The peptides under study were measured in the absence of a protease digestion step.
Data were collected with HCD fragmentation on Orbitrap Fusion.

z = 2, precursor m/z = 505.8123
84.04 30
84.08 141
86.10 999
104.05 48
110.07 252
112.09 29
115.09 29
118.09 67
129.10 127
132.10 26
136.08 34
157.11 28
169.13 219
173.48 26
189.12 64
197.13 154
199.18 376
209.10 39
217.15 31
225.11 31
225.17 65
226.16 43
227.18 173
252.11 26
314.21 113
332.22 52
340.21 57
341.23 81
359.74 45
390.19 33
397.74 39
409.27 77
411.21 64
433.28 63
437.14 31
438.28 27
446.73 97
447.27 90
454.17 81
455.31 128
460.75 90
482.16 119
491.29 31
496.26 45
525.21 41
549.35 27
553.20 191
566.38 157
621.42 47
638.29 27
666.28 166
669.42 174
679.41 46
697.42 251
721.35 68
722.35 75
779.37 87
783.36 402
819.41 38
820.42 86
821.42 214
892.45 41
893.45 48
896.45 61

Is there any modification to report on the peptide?
The answer is no.

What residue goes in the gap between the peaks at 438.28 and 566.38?
Observed 128.10, residue mass 128.09, matched to lysine (K).

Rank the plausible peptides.
1. RIAPKMPVV (0.99)

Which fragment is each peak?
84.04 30 none
84.08 141 imm(K-NH3)
86.10 999 imm(L/I)
104.05 48 imm(M)
110.07 252 none
112.09 29 imm(R-NH3)
115.09 29 none
118.09 67 y1
129.10 127 none
132.10 26 none
136.08 34 none
157.11 28 none
169.13 219 none
173.48 26 none
189.12 64 none
197.13 154 none
199.18 376 none
209.10 39 none
217.15 31 y2
225.11 31 none
225.17 65 none
226.16 43 none
227.18 173 none
252.11 26 none
314.21 113 y3
332.22 52 none
340.21 57 b6-H2O^2+
341.23 81 b3
359.74 45 none
390.19 33 none
397.74 39 b7^2+
409.27 77 none
411.21 64 none
433.28 63 none
437.14 31 none
438.28 27 b4
446.73 97 none
447.27 90 b8^2+
454.17 81 none
455.31 128 none
460.75 90 none
482.16 119 none
491.29 31 none
496.26 45 none
525.21 41 none
549.35 27 b5-NH3
553.20 191 none
566.38 157 b5
621.42 47 none
638.29 27 none
666.28 166 none
669.42 174 a6
679.41 46 b6-H2O
697.42 251 b6
721.35 68 none
722.35 75 none
779.37 87 none
783.36 402 none
819.41 38 none
820.42 86 none
821.42 214 none
892.45 41 none
893.45 48 none
896.45 61 none
Likely also present: IIDDNHAIV (2+), giving b2 227.18, b7 779.37, y7 783.36, b8 892.45, y8 896.45